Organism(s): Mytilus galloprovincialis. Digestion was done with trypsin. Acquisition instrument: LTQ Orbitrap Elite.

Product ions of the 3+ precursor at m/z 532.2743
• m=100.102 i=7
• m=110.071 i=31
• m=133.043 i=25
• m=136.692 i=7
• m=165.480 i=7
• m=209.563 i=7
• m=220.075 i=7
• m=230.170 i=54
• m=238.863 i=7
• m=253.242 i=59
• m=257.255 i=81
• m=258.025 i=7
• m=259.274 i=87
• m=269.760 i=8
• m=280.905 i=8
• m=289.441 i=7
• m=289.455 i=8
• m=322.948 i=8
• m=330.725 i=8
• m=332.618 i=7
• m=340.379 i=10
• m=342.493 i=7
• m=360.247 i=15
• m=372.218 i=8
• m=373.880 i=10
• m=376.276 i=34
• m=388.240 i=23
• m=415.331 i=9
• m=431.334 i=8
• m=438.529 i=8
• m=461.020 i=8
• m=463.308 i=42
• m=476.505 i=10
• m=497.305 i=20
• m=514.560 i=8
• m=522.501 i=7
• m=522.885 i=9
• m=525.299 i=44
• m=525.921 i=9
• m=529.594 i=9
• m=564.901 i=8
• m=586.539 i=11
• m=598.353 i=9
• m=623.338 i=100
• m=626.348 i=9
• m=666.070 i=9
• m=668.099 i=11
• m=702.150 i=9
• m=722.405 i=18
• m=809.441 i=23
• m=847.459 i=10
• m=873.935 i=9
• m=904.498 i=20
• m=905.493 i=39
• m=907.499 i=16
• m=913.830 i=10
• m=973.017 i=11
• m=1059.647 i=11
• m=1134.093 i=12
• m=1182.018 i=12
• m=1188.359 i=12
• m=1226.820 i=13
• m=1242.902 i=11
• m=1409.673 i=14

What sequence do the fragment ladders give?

With m/z 532.2743 and charge 3+, the precursor has a neutral mass of 1593.801 Da.

y fragments, read from the C-terminus, starting with one water and one proton (19.018):
y1 376.276: +357.258 = K(+229.16)
y2 463.308: +87.032 = S
y3 623.338: +160.030 = C(+57.02)
y4 722.405: +99.067 = V
y5 809.441: +87.036 = S
Intact peptide (MH+) less the final y ion: 785.37 = an unread stretch

b-ion series, N-terminus onward, starting at 1.007 (a proton):
b2 388.240: +387.233 = a gap, perhaps A + S, or G + T, after taking off the terminal +229.16
b3 525.299: +137.059 = H
b4 626.348: +101.049 = T

Joining the ladders at b 626.348 and y 809.441: 160.03 = C(+57.02)

What the steps support is (387.233 Da)HTC(+57.02)SVC(+57.02)SK(+229.16); they leave the rest open.

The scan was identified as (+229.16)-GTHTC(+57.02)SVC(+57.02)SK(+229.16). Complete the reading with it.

387.233 Da is (+229.16)-GT, whose residues add up to 387.232.
Whole peptide: calculated 1593.801 Da, measured 1593.801.

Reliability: very strong, 99%
Fragment ions:
  376.276 y1 +K(+229.16)
  463.308 y2 +S
  623.338 y3 +C(+57.02)
  722.405 y4 +V
  809.441 y5 +S
  388.240 b2 +(+229.16)-GT
  525.299 b3 +H
  626.348 b4 +T
  360.247 a2
  497.305 a3
  598.353 a4
  110.071 Imm-H
  133.043 Imm-C(cam)
  230.170 intact tag